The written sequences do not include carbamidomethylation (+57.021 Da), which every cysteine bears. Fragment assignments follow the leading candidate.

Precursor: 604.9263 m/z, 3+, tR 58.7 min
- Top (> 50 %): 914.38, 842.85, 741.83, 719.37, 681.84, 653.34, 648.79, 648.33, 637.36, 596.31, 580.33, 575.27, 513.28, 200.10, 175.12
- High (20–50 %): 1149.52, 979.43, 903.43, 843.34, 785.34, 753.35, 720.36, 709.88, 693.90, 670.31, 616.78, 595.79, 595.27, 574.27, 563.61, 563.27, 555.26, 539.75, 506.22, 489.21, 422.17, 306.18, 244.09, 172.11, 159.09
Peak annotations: 555.26 y5 | 979.43 y9 | 539.75 y10^2+ +V | 1149.52 y11 +A | 575.27 y11^2+ | 648.79 y12^2+ +M[Oxidation] | 741.83 y13^2+ +W | 785.34 y14^2+ +S | 842.85 y15^2+ +D | 244.09 b3 +GAD | 200.10 y2-18 | 159.09 W immonium
Leading candidate: GADSWM[Oxidation]AVESHAAEHQA
Assignment confidence: firm, 98%
Modifications: oxidation on M6
Precursor mass error: +2.1 ppm
Explained intensity: 33%
Cleavages seen: 8 of 16
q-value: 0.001
Protein match: (thale cress) hypothetical protein (AXX17_At5g56720, A0A178UDG0)
Peptide ends: one end was not made by the enzyme
Residues whose order the peaks leave open: G1-A2, E9-A12, A13-A17

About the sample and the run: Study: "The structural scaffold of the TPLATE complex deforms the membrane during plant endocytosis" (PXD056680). The sample under study is from Arabidopsis thaliana. Purified TPLATE complex crosslinked with DSSO in solution, reduced, alkylated, Trypsin/LysC digested; nanoLC on 50 cm μPAC C18 column, Orbitrap Fusion Lumos data-dependent acquisition with stepped HCD. The protein sample was treated with trypsin for digestion.